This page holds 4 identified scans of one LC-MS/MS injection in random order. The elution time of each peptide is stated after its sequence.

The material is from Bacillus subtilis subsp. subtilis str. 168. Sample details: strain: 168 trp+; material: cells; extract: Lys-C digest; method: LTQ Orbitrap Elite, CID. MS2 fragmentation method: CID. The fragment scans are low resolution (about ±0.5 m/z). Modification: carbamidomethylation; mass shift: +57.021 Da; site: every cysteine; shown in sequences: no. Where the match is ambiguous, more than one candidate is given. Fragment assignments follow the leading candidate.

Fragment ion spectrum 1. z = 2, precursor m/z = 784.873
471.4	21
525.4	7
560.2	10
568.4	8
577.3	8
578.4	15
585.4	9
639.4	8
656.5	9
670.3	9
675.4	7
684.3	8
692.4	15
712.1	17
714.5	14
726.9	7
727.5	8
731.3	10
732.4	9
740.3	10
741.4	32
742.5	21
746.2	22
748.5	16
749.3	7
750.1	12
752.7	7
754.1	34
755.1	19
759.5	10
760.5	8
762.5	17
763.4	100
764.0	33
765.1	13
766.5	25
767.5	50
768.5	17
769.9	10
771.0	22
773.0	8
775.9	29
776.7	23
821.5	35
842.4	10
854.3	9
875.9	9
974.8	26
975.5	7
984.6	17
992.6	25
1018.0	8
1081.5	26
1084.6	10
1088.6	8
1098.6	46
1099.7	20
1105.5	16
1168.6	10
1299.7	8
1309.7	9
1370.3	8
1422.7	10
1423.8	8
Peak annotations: 578.4 -> y5, 692.4 -> y6 +N, 821.5 -> y7 +E, 992.6 -> y8 +K[+43.0058], 1105.5 -> y9 +L, 577.3 -> b5, 748.5 -> b6 +K[+43.0058], 1422.7 -> b12, 712.1 -> b12^2+, 675.4 -> y6-NH3, 975.5 -> y8-NH3, 1088.6 -> y9-NH3, 775.9 -> precursor-H2O^2+, 749.3 -> b6 iso1, 1423.8 -> b12 iso1
Putative peptide: GENYLK[+43.0058]ENGTWSK (prob. 90%)
Eluted at 60.0 min

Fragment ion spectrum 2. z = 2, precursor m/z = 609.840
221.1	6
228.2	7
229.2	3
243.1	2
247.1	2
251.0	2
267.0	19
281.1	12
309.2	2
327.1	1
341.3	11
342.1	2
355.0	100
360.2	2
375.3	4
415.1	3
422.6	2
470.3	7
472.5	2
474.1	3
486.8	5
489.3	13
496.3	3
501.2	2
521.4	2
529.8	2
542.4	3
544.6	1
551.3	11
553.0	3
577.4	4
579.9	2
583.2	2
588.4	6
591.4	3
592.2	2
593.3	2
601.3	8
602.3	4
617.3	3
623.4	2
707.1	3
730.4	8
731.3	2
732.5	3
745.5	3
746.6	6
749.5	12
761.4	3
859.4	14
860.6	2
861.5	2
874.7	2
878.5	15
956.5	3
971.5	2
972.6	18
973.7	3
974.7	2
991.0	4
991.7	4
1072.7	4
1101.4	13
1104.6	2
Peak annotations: 375.3 -> y3 +DLK, 489.3 -> y4 +N, 749.5 -> y6 +FL, 878.5 -> y7 +E, 496.3 -> y8^2+ +L, 553.0 -> y9^2+ +L, 228.2 -> b2 +[+43.0058]-AL, 341.3 -> b3 +L, 470.3 -> b4 +E, 617.3 -> b5 +F, 730.4 -> b6 +L, 1072.7 -> b9 +NDL, 243.1 -> y2-NH3, 732.5 -> y6-NH3, 861.5 -> y7-NH3, 731.3 -> b6 iso1
Putative peptide: [+43.0058]-ALLEFLNDLK (prob. 90%)
Eluted at 156.7 min

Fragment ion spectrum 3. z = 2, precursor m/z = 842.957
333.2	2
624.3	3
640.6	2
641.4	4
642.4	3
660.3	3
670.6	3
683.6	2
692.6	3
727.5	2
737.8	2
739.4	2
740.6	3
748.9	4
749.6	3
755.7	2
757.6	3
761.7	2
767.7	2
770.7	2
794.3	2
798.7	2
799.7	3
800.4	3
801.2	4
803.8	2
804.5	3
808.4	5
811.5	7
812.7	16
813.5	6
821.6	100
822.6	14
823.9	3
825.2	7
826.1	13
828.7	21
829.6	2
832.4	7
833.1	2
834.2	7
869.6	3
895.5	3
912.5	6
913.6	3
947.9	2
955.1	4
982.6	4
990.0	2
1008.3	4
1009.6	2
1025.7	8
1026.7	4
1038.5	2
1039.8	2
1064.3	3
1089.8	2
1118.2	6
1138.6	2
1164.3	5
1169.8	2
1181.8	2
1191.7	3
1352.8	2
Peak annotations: 333.2 -> y3 +ADK, 641.4 -> y5 +HK[+43.0058], 811.5 -> y7 +GL, 912.5 -> y8 +T, 1025.7 -> y9 +L, 660.3 -> b6, 1181.8 -> b11, 1352.8 -> b12 +K[+43.0058], 624.3 -> y5-NH3, 895.5 -> y8-NH3
Putative peptide: STLMNILTGLHK[+43.0058]ADK (prob. 90%)
Eluted at 102.9 min

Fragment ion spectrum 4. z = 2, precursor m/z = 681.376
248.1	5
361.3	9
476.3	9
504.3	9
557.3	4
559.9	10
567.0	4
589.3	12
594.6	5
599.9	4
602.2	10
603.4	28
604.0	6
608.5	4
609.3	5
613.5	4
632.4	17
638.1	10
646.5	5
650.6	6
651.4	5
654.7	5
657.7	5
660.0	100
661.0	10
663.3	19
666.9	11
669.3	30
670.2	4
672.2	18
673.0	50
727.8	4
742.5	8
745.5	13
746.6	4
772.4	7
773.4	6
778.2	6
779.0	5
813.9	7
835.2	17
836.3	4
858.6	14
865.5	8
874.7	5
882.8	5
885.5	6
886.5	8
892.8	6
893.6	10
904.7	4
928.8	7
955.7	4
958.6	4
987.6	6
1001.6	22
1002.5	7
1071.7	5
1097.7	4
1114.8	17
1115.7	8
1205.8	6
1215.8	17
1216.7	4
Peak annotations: 248.1 -> y2 +TK, 361.3 -> y3 +I, 476.3 -> y4 +D, 632.4 -> y5 +R, 745.5 -> y6 +L, 858.6 -> y7 +I, 987.6 -> y8 +E, 559.9 -> y9^2+ +M, 1205.8 -> y10 +S, 603.4 -> y10^2+, 504.3 -> b4, 886.5 -> b7 +ILR, 1001.6 -> b8 +D, 1114.8 -> b9 +I, 1097.7 -> b9-NH3, 589.3 -> a5, 672.2 -> precursor-H2O^2+, 746.6 -> y6 iso1, 1002.5 -> b8 iso1, 1115.7 -> b9 iso1
Putative peptide: [+43.0058]-ISMEILRDITK (prob. 90%)
Eluted at 134.1 min